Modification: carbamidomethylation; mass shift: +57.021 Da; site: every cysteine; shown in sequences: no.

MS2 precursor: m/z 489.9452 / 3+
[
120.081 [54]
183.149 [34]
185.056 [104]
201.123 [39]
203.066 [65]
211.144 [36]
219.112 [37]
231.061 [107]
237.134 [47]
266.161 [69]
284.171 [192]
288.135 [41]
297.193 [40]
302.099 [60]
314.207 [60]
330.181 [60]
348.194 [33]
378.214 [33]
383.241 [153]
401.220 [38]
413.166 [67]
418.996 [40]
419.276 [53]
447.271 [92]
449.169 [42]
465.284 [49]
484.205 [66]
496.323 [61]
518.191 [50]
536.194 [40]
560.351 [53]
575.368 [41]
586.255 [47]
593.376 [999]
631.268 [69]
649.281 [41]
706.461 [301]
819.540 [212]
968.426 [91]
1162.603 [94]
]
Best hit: DDAFSLLLPIVHK, 0.99
PTMs: none
Theoretical neutral mass: 1466.8133 Da
Error: +0.3 ppm
Share of listed intensity explained: 79%
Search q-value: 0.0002
Measured neutral mass: 1466.814 Da
Fragment assignments: 284.171 -> y2 +HK, 383.241 -> y3 +V, 496.323 -> y4 +I, 593.376 -> y5 +P, 297.193 -> y5^2, 706.461 -> y6 +L, 819.540 -> y7 +L, 231.061 -> b2 +DD, 302.099 -> b3 +A, 449.169 -> b4 +F, 536.194 -> b5 +S, 649.281 -> b6 +L, 266.161 -> y2-H2O, 518.191 -> b5-H2O, 631.268 -> b6-H2O, 203.066 -> a2, 183.149 -> int. LP-CO, 201.123 -> int. SL, 211.144 -> int. LP, 219.112 -> int. AF, 237.134 -> int. VH, 314.207 -> int. SLL, 330.181 -> int. FSL-H2O, 348.194 -> int. FSL, 447.271 -> int. PIVH, 120.081 -> imm(F)

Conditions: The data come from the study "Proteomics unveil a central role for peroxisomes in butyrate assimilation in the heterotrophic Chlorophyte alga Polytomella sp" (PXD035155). The sample originates from Polytomella sp. SAG 198.80. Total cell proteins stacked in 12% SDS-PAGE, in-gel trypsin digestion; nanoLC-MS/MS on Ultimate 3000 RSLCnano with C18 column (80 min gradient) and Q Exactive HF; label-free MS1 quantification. Sample conditions: strain: SAG 198.80; material: cells; medium: HAP medium with acetate (1 gC/L); time: exponential growth phase. The digest was prepared with trypsin. These spectra were measured on Q Exactive HF.